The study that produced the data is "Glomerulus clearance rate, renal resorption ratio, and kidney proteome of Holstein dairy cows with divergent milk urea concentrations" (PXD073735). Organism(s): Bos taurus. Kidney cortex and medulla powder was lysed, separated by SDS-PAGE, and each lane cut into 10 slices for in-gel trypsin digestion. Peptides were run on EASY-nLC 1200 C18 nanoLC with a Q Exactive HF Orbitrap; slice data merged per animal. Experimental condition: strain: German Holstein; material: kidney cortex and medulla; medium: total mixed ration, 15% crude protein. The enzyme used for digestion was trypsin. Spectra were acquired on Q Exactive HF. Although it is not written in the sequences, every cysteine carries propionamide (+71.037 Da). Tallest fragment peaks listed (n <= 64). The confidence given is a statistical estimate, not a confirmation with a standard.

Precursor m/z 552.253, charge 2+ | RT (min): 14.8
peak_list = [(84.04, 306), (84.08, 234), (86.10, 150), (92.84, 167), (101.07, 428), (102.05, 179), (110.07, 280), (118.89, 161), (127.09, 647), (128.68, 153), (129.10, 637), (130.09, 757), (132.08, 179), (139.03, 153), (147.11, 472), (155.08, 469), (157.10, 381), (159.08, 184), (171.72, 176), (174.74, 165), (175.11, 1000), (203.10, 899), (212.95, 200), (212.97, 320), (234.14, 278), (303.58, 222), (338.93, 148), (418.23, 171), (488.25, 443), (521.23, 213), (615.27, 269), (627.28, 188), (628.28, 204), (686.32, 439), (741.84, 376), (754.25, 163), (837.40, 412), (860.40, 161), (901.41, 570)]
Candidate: TTGGTASM[Oxidation]FSK, 99%
Mods: oxidation on M8
Calculated monoisotopic mass: 1102.4965 Da
Explained intensity: 37%
Backbone bonds with an ion: 3 of 10
Protein match: Ribosyldihydronicotinamide dehydrogenase [quinone] (NQO2, Q3SZT2)
Location: 148-158
Organism: Bos taurus
Precursor neutral mass: 1102.491 Da
Peptide ends: one end was not made by the enzyme
Interpreted peaks: 147.11 y(1) +K, 234.14 y(2) +S, 901.41 y(9), 203.10 b(2) +TT, 129.10 y(1)-H2O, 130.09 y(1)-NH3, 175.11 a(2), 84.08 imm K-NH3